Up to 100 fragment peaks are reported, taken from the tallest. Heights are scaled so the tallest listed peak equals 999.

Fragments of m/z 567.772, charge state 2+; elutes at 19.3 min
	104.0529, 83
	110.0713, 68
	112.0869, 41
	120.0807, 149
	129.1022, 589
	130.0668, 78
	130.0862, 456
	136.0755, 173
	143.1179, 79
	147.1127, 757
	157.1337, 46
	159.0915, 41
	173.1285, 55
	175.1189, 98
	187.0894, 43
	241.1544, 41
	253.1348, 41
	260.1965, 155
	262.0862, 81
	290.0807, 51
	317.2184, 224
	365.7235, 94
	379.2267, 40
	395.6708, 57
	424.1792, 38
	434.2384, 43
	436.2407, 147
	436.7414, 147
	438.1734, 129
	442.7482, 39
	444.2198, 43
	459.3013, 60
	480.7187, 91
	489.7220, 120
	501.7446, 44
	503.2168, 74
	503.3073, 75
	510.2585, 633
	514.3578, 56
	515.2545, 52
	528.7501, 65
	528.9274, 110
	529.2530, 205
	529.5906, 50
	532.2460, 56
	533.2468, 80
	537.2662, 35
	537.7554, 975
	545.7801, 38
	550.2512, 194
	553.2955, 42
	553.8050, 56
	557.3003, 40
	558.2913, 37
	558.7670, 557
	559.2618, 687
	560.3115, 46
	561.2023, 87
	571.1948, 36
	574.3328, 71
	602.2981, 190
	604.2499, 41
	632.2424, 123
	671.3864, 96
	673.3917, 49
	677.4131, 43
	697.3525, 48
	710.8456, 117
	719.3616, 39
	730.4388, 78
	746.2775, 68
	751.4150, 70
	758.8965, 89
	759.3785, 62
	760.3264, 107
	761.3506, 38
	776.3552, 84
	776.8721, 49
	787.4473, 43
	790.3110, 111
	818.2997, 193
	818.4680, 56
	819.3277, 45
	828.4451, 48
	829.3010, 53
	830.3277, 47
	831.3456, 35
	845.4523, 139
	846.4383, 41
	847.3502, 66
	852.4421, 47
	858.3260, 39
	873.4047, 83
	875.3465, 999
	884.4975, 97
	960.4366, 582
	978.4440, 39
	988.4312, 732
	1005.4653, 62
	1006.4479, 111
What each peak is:
* 147.1127 = y1
* 260.1965 = y2
* 317.2184 = y3
* 503.3073 = y4
* 574.3328 = y5
* 730.4388 = y6
* 365.7235 = y6^2
* 845.4523 = y7
* 510.2585 = y8^2
* 290.0807 = b2
* 561.2023 = b4
* 632.2424 = b5
* 875.3465 = b7
* 438.1734 = b7^2
* 988.4312 = b8
* 129.1022 = y1-18
* 130.0862 = y1-17
* 557.3003 = y5-17
* 828.4451 = y7-17
* 501.7446 = y8-17^2
* 858.3260 = b7-17
* 262.0862 = a2
* 604.2499 = a5
* 847.3502 = a7
* 960.4366 = a8
* 558.7670 = p-18^2
* 559.2618 = p-17^2
* 529.2530 = int. DRAW
* 112.0869 = Imm-R-17
* 159.0915 = Imm-W
Candidates, best first:
1) DC[+71.0371]DRAWGLK	highly likely, 90%
Elemental formula: C48H75N15O15S; Share of listed intensity explained: 57%; Bonds covered: 8 of 8; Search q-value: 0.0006; Protein: UDP-glucose 4-epimerase (Amuc_1125, B2UR66); Location: 155-163; Protein's organism: Akkermansia muciniphila; Measured neutral mass: 1133.529 Da; Stretches of unproven order: none

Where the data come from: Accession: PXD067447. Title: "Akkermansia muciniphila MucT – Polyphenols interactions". This sample is of Akkermansia muciniphila ATCC BAA-835 origin. The sample: strain: MucT (ATCC BAA-835); material: cells; medium: basal medium; treatment: vehicle control; time: 12 h. Proteolysis: trypsin. MS/MS on Orbitrap Exploris 480, fragmentation by HCD.